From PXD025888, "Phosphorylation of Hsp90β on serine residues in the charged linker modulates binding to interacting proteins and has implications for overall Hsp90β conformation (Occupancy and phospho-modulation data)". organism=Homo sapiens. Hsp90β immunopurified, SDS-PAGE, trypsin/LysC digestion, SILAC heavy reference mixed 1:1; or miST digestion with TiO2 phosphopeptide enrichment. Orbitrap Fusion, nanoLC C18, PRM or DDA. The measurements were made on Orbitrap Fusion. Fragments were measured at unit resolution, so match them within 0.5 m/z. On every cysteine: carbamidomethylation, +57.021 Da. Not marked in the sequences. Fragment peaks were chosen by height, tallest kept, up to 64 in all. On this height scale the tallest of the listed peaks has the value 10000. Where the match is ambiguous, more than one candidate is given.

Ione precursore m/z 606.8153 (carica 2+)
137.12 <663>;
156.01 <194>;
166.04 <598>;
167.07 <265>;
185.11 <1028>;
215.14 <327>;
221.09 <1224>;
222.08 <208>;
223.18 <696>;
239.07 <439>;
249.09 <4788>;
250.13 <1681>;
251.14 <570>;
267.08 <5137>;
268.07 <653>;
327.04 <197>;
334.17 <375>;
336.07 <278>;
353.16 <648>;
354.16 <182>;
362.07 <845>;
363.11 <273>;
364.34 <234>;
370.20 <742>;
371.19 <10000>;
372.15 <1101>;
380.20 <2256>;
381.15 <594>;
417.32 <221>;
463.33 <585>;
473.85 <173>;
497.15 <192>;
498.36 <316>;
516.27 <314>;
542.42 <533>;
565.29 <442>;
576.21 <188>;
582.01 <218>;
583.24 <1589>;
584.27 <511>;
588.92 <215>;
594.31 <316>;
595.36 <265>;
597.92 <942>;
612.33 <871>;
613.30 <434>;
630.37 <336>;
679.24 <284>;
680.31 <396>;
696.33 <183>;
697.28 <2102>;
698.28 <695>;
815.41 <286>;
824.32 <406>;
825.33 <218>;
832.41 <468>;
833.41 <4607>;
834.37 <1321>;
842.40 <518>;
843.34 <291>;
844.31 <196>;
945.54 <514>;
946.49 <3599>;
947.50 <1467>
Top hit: EHIK[Label:13C(6)15N(2)]NPDWR[Label:13C(6)15N(4)], probability 99%
Calculated mass: 1211.6166 Da; Precursor mass error: -0.5 ppm; Backbone bonds with an ion: 7 of 8; Organism: Homo sapiens; Observed mass: 1211.616 Da
Identified fragments: 185.11 is y1 | 239.07 is a2 | 249.09 is b2-18 | 267.08 is b2 | 353.16 is y2-18 | 362.07 is b3-18 | 371.19 is y2 | 372.15 is y2 isotope | 380.20 is b3 | 381.15 is b3 isotope | 417.32 is y6^2 | 498.36 is b4-18 | 516.27 is b4 | 542.42 is y8^2 | 565.29 is y4-18 | 583.24 is y4 | 584.27 is y4 isotope | 597.92 is precursor-18^2 | 612.33 is b5-18 | 630.37 is b5 | 679.24 is y5-18 | 680.31 is y5-17 | 697.28 is y5 | 698.28 is y5 isotope | 815.41 is y6-18 | 824.32 is b7-18 | 833.41 is y6 | 834.37 is y6 isotope | 842.40 is b7 | 843.34 is b7 isotope | 946.49 is y7 | 947.50 is y7 isotope